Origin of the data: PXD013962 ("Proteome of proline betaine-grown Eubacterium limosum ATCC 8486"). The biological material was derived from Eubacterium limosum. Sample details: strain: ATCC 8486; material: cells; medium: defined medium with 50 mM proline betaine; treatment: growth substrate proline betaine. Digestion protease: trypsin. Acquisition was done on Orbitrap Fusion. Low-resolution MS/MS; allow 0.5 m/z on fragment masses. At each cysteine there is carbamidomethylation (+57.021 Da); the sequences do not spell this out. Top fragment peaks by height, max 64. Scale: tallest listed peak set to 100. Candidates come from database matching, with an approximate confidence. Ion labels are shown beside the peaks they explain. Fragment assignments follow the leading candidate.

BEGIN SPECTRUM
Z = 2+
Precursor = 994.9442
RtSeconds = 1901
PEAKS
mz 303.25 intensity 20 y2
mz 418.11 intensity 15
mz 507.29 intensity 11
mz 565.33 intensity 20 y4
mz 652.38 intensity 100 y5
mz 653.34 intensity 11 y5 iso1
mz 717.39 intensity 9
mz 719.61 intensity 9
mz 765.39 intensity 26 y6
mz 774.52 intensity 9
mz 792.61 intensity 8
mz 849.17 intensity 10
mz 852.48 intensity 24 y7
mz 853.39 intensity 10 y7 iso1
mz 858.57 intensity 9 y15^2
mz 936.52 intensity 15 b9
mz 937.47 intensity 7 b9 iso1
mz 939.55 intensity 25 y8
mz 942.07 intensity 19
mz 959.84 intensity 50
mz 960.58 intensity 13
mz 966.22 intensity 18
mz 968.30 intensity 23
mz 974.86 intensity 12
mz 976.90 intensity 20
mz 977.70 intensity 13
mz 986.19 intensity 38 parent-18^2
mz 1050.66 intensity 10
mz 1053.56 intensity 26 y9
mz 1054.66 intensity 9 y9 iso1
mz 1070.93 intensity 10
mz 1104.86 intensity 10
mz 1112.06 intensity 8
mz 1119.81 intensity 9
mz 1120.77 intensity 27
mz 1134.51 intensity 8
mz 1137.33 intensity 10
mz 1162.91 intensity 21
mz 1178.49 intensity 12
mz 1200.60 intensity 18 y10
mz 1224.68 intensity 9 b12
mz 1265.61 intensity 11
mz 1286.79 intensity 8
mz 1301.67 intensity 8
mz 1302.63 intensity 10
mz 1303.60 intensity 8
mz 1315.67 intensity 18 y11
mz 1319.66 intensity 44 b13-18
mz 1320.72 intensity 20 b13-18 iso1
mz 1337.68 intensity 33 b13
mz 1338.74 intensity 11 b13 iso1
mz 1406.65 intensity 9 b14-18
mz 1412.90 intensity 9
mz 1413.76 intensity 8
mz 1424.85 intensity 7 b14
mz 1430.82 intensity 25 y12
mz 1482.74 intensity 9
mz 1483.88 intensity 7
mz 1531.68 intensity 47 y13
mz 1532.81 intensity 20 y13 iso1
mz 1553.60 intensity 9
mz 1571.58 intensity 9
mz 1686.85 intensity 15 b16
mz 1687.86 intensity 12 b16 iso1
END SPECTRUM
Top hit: GTDALTDDFNSSISFDQR (99%)
Modified residues: none
Monoisotopic mass: 1987.8759 Da
Matched intensity: 58%
Bond coverage: 12 of 17
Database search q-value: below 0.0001
Precursor neutral mass: 1987.874 Da